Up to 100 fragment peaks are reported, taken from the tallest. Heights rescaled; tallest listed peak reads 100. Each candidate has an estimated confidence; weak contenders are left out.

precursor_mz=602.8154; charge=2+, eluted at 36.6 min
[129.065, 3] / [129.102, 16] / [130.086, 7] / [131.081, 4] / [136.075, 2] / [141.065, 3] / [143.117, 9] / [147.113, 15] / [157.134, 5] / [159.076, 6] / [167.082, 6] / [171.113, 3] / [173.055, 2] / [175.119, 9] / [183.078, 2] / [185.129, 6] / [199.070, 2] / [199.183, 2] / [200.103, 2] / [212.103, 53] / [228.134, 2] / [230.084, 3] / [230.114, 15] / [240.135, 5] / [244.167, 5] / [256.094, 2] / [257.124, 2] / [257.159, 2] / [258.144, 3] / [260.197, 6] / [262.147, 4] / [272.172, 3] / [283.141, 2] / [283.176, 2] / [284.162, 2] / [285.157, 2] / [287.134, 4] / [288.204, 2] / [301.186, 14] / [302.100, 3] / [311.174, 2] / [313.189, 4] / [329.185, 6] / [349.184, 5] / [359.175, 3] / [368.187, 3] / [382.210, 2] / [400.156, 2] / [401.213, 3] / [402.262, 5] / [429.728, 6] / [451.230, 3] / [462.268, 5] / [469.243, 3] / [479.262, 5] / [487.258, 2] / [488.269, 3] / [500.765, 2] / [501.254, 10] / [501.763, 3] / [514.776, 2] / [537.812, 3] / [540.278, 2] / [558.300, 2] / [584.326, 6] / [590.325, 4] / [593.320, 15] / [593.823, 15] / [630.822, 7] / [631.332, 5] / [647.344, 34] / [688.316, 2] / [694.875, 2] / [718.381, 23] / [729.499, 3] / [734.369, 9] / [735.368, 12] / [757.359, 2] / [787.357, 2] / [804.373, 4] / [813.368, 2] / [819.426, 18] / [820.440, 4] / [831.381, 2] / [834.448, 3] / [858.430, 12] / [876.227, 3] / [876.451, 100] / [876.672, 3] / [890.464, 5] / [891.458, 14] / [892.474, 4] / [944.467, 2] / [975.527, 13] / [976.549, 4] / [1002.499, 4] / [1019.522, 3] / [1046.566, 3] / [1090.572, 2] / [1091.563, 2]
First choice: ASAVGTAGQLSSR - very strong, 99%
Mods: none | Calculated mass: 1203.6208 Da | Error: -3.7 ppm | Cleavages seen: 11 of 12 | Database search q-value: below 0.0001 | Order taken from the database: A1-S2
Peaks accounted for: int. AG at 129.065 | a2 at 131.081 | b2-18 at 141.065 | int. AV-28 at 143.117 | b2 at 159.076 | int. AV at 171.113 | y1 at 175.119 | b3-18 at 212.103 | int. AVG at 228.134 | b3 at 230.114 | int. SAV-18 at 240.135 | int. AGQ at 257.124 | int. SAV at 258.144 | y2 at 262.147 | int. GTAG at 287.134 | a4 at 301.186 | b4-18 at 311.174 | b4 at 329.185 | y3 at 349.184 | b5-18 at 368.187 | y8-18^2 at 401.213 | y9-18^2 at 429.728 | y4 at 462.268 | b6-18 at 469.243 | y10-18^2 at 479.262 | b6 at 487.258 | y10^2 at 488.269 | y11-18^2 at 514.776 | b7-18 at 540.278 | y12-18^2 at 558.300 | y5 at 590.325 | p-18^2 at 593.823 | y6 at 647.344 | y7 at 718.381 | y8 at 819.426 | y9-18 at 858.430 | y9 at 876.451 | y10 at 975.527 | y11 at 1046.566

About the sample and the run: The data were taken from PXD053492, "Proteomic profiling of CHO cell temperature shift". The biological material was derived from Cricetulus griseus. Sample details: strain: CHO-K1 (monoclonal antibody producing); material: cells; medium: SFM-II; treatment: temperature shift to 31 °C. Proteins were digested with trypsin. Fragmentation by HCD; spectra measured on Orbitrap Eclipse.